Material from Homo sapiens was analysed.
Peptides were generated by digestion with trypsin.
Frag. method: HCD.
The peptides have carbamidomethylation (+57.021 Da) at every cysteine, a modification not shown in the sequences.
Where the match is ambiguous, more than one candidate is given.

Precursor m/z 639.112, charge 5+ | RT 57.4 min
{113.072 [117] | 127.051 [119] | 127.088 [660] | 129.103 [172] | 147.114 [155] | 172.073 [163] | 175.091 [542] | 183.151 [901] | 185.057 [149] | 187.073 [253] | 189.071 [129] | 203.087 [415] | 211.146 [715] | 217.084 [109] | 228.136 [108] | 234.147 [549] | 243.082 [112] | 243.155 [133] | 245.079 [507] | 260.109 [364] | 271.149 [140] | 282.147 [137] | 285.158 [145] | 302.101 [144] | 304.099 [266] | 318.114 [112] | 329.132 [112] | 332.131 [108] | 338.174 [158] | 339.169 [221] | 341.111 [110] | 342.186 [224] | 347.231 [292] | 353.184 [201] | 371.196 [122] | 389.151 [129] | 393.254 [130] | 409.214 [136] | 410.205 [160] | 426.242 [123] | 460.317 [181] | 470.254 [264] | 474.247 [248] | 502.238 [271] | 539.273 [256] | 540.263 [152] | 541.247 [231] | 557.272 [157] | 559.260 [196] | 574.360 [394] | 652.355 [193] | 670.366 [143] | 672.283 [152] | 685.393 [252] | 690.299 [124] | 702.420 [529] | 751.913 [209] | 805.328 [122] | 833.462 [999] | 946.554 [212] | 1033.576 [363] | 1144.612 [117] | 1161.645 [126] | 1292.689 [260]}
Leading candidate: AMEGLGMDEGDGEGNILPIMQSIMQNLLSK, probability 0.99
Intensity explained: 72%
Source protein: Peroxisomal biogenesis factor 19 (PEX19, P40855)
Precursor neutral mass: 3190.524 Da
Fragment assignments: 147.114 [y1], 234.147 [y2], 347.231 [y3], 460.317 [y4], 574.360 [y5], 702.420 [y6], 833.462 [y7], 946.554 [y8], 1033.576 [y9], 1161.645 [y10], 1292.689 [y11], 751.913 [y13^2], 203.087 [b2], 332.131 [b3], 389.151 [b4], 502.238 [b5], 559.260 [b6], 690.299 [b7], 805.328 [b8], 129.103 [y1-18], 685.393 [y6-17], 1144.612 [y10-17], 541.247 [b6-18], 175.091 [a2], 172.073 [int GN], 183.151 [int LP-28], 187.073 [int EG], 189.071 [int GM], 211.146 [int LP], 217.084 [int DE-28], 228.136 [int NI], 245.079 [int DE], 260.109 [int MQ], 285.158 [int GNI], 302.101 [int DEG], 304.099 [int GMD], 318.114 [int MEG], 342.186 [int PIM], 670.366 [int PIMQSI]